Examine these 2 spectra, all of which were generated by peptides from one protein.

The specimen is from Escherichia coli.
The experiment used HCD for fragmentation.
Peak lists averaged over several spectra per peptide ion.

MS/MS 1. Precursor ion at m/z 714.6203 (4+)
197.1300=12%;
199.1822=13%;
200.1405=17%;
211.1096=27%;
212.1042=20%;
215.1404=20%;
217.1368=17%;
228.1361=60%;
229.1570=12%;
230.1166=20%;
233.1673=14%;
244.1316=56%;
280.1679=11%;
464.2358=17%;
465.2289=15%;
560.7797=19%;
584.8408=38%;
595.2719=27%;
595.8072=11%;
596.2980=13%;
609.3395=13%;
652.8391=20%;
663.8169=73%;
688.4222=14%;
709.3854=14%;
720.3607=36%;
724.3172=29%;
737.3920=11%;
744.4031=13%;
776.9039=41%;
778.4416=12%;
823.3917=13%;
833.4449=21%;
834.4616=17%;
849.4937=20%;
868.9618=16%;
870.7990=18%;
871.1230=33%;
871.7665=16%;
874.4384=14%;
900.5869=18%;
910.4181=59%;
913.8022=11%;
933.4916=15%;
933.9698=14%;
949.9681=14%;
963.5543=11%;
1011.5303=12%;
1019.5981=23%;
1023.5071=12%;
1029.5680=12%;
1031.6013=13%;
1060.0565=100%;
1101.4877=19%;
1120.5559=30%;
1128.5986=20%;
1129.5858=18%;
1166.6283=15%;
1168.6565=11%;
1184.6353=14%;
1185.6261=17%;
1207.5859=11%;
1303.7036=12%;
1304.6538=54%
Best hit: VQQMIHPGVEALLLPSPISVEMSAMR with a sodium ion in place of a proton (+21.982 Da) (unlocalised), confident
Annotated peaks: 1060.0565 = y20²⁺, 228.1361 = b2, 910.4181 = y8, 1304.6538 = y12, 720.3607 = b6-NH3, 1120.5559 = y10, 724.3172 = y6, 595.2719 = y5, 211.1096 = b2-NH3, 1128.5986 = y21²⁺, 652.8391 = y12²⁺, 560.7797 = y10²⁺, 464.2358 = y4, 834.4616 = b7, 200.1405 = a2, 933.4916 = y17²⁺, 709.3854 = y13²⁺, 874.4384 = b8-NH3, 823.3917 = y7, 1023.5071 = y9, 1011.5303 = y19²⁺, 737.3920 = b6, 1207.5859 = y11

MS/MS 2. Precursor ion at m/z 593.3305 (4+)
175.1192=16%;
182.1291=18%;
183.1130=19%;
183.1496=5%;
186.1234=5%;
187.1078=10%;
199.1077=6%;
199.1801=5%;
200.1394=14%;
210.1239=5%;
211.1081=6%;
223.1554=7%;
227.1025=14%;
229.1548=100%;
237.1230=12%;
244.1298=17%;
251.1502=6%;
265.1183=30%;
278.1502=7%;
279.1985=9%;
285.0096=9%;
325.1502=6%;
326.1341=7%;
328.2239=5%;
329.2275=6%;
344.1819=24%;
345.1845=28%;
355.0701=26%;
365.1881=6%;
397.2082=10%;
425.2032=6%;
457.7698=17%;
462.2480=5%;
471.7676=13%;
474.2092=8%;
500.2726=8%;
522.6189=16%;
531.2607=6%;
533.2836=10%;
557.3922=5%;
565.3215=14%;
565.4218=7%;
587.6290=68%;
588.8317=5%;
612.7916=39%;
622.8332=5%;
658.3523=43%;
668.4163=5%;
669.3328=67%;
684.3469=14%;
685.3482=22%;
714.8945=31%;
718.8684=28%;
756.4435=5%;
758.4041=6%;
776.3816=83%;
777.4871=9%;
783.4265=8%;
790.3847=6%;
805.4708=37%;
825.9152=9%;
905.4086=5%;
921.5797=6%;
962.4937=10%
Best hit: LDRLIGHHIADEQVTDILRR, confident
Annotated peaks: 658.3523 = y11²⁺, 805.4708 = b7, 714.8945 = y12²⁺, 175.1192 = y1, 522.6189 = y13³⁺, 565.3215 = y9²⁺, 471.7676 = b8²⁺, 533.2836 = b14³⁺, 279.1985 = y4²⁺, 783.4265 = y13²⁺, 211.1081 = b2-H2O, 622.8332 = y10²⁺, 557.3922 = y4, 588.8317 = precursor-H2O⁴⁺, 668.4163 = b6, 756.4435 = y6-NH3

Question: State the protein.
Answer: Phenylalanine--tRNA ligase beta subunit (pheT, P07395).

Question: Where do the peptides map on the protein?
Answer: LDRLIGHHIADEQVTDILRR (413-432), VQQMIHPGVEALLLPSPISVEMSAMR (520-545).

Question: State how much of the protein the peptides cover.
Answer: 6% (46 of 795 residues).